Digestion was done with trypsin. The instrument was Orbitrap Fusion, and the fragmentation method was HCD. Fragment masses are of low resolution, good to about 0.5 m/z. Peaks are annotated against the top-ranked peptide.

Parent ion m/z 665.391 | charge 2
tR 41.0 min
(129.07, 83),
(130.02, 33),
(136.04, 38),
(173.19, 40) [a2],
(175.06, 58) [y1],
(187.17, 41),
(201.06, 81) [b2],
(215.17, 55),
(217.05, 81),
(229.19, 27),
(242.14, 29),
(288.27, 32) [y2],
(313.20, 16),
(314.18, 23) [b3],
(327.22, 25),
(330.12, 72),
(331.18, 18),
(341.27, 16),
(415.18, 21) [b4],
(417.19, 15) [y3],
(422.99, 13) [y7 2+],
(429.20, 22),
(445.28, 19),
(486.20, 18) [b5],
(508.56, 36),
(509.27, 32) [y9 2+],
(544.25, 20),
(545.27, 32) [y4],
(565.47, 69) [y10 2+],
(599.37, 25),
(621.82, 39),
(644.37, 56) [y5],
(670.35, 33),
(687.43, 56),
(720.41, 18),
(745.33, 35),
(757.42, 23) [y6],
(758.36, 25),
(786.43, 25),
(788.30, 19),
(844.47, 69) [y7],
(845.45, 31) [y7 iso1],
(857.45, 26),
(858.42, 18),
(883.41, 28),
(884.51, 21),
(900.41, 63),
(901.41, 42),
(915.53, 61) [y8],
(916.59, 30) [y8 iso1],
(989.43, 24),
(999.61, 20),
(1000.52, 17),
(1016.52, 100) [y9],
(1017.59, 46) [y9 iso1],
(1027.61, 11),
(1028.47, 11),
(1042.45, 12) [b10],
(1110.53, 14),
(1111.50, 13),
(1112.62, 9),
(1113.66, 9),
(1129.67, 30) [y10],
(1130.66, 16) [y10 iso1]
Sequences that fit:
#1 AEITASLVKELR: 99%
Modifications: none | Elemental formula: C58H104N16O19 | Matched intensity: 43% | Backbone bonds with an ion: 10 of 11 | Precursor neutral mass: 1328.767 Da | Order taken from the database: A1-E2